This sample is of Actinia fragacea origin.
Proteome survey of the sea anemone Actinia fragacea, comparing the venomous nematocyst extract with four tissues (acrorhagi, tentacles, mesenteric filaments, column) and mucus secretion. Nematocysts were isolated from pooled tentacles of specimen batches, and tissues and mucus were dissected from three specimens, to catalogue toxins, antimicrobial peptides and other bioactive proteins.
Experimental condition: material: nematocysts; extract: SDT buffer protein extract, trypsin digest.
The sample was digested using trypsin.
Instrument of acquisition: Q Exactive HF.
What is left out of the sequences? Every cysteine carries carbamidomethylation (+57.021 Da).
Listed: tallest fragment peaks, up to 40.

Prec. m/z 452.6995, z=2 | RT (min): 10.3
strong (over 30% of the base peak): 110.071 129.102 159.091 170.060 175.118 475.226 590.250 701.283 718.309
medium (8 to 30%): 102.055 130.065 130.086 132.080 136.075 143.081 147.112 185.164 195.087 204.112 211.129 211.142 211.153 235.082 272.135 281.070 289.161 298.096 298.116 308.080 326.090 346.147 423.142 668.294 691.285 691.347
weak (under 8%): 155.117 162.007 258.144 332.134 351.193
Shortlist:
1. WQDGENR	99%
Precursor mass error: +1.1 ppm
Matched intensity: 40%
Cleavages seen: 5 of 6
Precursor neutral mass: 903.384 Da
Order taken from the database: G4-E5
Peaks accounted for:
* 159.091 = imm. W
* 701.283 = y6-NH3
* 590.250 = y5
* 475.226 = y4
* 175.118 = y1
* 718.309 = y6
* 289.161 = y2
* 272.135 = y2-NH3
* 298.116 = b2-NH3
* 102.055 = imm. E